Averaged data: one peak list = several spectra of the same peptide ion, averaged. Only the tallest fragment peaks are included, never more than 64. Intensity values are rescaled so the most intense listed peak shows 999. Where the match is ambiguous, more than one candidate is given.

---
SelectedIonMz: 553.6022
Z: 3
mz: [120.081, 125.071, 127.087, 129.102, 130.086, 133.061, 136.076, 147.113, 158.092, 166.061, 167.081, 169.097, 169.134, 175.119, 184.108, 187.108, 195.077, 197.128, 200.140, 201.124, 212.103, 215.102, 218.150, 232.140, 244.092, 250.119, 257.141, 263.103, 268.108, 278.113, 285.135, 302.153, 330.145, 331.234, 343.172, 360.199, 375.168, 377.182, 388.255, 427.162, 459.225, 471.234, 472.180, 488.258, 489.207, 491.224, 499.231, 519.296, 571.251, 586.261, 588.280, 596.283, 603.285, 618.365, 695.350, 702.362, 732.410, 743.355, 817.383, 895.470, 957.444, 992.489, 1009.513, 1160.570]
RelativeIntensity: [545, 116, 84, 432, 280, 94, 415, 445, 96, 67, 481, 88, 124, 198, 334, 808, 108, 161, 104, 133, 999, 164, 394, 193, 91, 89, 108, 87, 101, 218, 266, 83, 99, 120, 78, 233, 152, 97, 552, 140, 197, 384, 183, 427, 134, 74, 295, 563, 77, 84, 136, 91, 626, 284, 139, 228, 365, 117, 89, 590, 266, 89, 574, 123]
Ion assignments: a2 187.11; y5 603.29; imm. F 120.08; y4 488.26; y4-NH3 471.23; b4 499.23; b8 957.44; y3 360.20; y1 175.12; int PVFD 459.23; y2 232.14; b2 215.10; b6 695.35; y10 1160.57; y1-NH3 158.09; b5 596.28; b4²⁺ 250.12; y7 817.38; y3-NH3 343.17
Candidate peptides:
1) DVFHPVFDVDQQGR, probability 0.99
Mods: none
Elemental formula: C74H107N21O23
Calculated mass: 1657.7849 Da
Backbone bonds with an ion: 11 of 13
Protein: Glutarate 2-hydroxylase (glaH, P76621)
Position in protein: 225-238
Order not shown by the fragments: D1-V2, F3-H4

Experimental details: Taxonomy: Escherichia coli. The fragments were produced by HCD.